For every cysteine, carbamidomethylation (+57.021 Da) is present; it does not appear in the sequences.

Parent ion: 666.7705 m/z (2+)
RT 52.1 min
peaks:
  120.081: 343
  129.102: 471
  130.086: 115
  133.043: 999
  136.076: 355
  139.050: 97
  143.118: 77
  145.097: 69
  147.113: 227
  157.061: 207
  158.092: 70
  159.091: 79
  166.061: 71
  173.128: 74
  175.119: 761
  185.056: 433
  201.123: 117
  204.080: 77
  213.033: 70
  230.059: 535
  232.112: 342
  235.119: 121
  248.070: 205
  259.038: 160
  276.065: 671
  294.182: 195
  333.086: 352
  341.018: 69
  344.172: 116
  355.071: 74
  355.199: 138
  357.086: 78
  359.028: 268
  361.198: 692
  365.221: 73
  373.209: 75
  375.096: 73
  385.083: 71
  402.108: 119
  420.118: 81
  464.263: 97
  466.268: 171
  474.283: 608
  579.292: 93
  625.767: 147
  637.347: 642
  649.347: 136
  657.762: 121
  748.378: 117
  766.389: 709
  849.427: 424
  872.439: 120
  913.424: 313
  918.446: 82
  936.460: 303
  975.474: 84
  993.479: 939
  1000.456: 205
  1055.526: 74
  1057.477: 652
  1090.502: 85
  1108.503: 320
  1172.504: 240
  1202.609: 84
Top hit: CDGSM(+15.99)EYLWR (99%)
Mods: oxidation on M5
Calculated monoisotopic mass: 1331.5275 Da
Bond coverage: 9 of 9
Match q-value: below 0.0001
Protein's organism: Dicentrarchus labrax
Precursor neutral mass: 1331.526 Da
Matched peaks: 175.119: y1, 361.198: y2, 474.283: y3, 637.347: y4, 766.389: y5, 913.424: y6, 1000.456: y7, 1057.477: y8, 1172.504: y9, 276.065: b2, 333.086: b3, 420.118: b4, 158.092: y1-NH3, 344.172: y2-NH3, 748.378: y5-H2O, 849.427: y6-CH4SO, 936.460: y7-CH4SO, 993.479: y8-CH4SO, 1108.503: y9-CH4SO, 402.108: b4-H2O, 133.043: a1, 248.070: a2, 657.762: p-H2O(2+), 136.076: Imm-Y, 159.091: Imm-W

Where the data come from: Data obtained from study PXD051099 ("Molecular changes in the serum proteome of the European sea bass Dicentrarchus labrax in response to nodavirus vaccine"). Source species: Dicentrarchus labrax. Enzymatic digestion was performed using trypsin. The data come from Orbitrap Exploris 480.